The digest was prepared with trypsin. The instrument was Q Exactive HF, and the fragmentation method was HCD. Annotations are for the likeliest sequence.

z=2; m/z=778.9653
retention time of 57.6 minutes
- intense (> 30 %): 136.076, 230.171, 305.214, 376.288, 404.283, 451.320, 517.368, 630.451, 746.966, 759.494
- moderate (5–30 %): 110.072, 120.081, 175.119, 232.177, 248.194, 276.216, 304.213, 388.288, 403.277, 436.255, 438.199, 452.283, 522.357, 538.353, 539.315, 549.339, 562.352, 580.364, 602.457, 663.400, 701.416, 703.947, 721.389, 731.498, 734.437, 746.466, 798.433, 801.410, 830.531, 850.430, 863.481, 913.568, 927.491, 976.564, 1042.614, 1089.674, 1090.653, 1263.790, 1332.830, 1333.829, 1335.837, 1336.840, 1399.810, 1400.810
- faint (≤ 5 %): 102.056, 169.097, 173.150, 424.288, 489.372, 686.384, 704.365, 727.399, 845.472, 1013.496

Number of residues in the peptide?
8 amino acid residues.

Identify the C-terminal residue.
Lysine, written K.

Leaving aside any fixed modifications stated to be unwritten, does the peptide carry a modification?
Yes: a TMTpro tag on the N-terminus, oxidation on M6 and a TMTpro tag on K8.

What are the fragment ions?
b1 404.283; b2 517.368; parent-CH4SO++ 746.966; y1 451.320; whole tag 305.214; a1 376.288; b3 630.451; b4 759.494; y4-CH4SO 734.437; b5 830.531; y3-CH4SO 663.400; y5-CH4SO 863.481; y2 580.364; y6-CH4SO 976.564; a3 602.457; b6-CH4SO 913.568; b7-CH4SO 1042.614; y4 798.433; y2-H2O 562.352; a4 731.498; a2 489.372; imm(E) 102.056; y3 727.399

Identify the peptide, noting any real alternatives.
  (tmtpro)-VLIEAM(ox)EK(tmtpro), 0.99

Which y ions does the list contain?
y1, y2, y3 and y4.

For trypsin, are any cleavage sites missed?
None.